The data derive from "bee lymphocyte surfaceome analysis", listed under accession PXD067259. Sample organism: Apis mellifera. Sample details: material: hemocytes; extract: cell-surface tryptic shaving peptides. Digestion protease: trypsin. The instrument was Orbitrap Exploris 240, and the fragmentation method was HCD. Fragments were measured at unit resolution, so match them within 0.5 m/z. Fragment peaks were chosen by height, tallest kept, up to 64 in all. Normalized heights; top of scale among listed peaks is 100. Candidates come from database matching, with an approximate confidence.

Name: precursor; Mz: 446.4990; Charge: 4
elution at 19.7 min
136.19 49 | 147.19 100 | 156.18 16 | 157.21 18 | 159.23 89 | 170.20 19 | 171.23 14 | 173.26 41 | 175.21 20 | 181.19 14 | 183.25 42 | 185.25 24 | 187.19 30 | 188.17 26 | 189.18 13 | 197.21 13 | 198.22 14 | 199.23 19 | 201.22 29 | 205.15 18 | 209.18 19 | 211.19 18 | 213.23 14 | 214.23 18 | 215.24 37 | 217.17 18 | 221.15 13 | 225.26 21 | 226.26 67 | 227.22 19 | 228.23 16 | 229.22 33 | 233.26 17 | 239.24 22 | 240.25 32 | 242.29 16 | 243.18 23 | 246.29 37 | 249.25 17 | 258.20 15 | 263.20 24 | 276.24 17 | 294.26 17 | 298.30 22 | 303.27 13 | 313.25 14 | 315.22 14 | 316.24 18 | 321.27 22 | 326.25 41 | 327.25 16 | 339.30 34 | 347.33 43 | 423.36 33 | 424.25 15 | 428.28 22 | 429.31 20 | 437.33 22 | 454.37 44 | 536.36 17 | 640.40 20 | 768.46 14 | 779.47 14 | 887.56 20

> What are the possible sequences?
  KPLDWQKPQSEVTVK (confident)

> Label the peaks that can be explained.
{"y1": 147.19, "W immonium": 159.23, "b3++": 170.20, "a2": 198.22, "b2-NH3": 209.18, "b2": 226.26, "y2-NH3": 229.22, "y2": 246.29, "b3": 339.30, "y3": 347.33, "b4-NH3": 437.33, "b4": 454.37, "b5": 640.40, "b6": 768.46, "y13++": 779.47, "y8": 887.56}

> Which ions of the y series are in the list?
y1, y2, y3, y8 and y13.